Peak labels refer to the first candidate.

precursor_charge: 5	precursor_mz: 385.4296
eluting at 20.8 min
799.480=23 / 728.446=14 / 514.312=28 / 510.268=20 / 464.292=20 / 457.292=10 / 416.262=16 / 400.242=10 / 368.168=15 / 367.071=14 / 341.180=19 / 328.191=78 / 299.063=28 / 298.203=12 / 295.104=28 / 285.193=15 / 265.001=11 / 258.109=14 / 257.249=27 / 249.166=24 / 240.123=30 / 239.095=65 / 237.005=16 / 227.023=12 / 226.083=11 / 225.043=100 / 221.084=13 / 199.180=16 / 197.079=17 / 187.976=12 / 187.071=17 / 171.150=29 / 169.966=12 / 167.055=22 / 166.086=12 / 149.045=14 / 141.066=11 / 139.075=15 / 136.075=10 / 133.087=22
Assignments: {"y4": 457.292, "y5": 514.312, "y7": 728.446, "y8": 799.480, "y8^2+": 400.242, "y9^2+": 464.292, "b3": 285.193, "b5-NH3": 510.268}
Peptide call: KGVNQLADAVKATLGPKGR (prob. 90%)
Calculated mass: 1922.1061 Da
Precursor error: +2.8 ppm
Explained intensity: 16%
Backbone bonds with an ion: 6 of 18
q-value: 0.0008
Neutral mass: 1922.112 Da
Specificity: one end was not made by the enzyme

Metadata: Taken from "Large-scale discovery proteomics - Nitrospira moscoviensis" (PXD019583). Sample organism: Nitrospira moscoviensis. Recorded for this sample: strain: M-1; genome: NZ_CP011801.1; material: cells; medium: NOB mineral salts medium with nitrite; setting: membrane bioreactor, steady state; extract: membrane protein fraction (DDM solubilised). Proteolysis: chymotrypsin. The instrument was Q Exactive.